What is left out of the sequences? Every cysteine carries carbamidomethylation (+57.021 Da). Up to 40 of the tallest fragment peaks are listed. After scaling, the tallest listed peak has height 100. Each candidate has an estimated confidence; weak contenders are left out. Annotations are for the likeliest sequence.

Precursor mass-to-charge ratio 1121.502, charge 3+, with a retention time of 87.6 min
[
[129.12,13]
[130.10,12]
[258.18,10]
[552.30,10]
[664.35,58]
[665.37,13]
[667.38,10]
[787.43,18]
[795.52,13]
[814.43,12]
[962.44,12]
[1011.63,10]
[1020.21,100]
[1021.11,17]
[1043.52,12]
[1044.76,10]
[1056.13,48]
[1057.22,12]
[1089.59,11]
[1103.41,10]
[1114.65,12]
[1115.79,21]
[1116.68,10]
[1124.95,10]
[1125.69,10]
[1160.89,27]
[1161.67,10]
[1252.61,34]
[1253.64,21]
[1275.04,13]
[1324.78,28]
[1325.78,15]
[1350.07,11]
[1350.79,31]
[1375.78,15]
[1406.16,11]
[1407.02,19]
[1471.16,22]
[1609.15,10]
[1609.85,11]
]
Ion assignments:
| m/z | ion |
|---|---|
| 129.12 | y1-H2O |
| 258.18 | y2-H2O |
| 552.30 | y4 |
| 664.35 | b5 |
| 665.37 | b5 iso1 |
| 667.38 | y5 |
| 795.52 | y20 3+ |
| 814.43 | y6 |
| 962.44 | b16 2+ or b8-NH3 |
| 1020.21 | b17 2+ |
| 1043.52 | y8 |
| 1056.13 | y17 2+ |
| 1114.65 | y9 |
| 1115.79 | precursor-H2O 3+ |
| 1124.95 | b19 2+ |
| 1160.89 | b20 2+ |
| 1252.61 | b11 |
| 1253.64 | b11 iso1 |
| 1275.04 | b22 2+ |
| 1324.78 | y11 |
| 1325.78 | y11 iso1 |
| 1350.07 | y23 2+ |
| 1406.16 | b24 2+ |
| 1609.15 | b27 2+ |
Leading candidate: NYRDDPFASADWRAEEDPLATQFDEFEK
Estimated probability: 90%
Runners-up: -
PTMs: none
Formula: C149H208N38O52
Protein match: Uncharacterized protein (TGME49_293540, A0A125YQW3)
Species: Toxoplasma gondii
Neutral mass: 3361.484 Da

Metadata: The material is from Toxoplasma gondii. The digestion used trypsin. MS used: Orbitrap Eclipse. Fragment masses are of low resolution, good to about 0.5 m/z.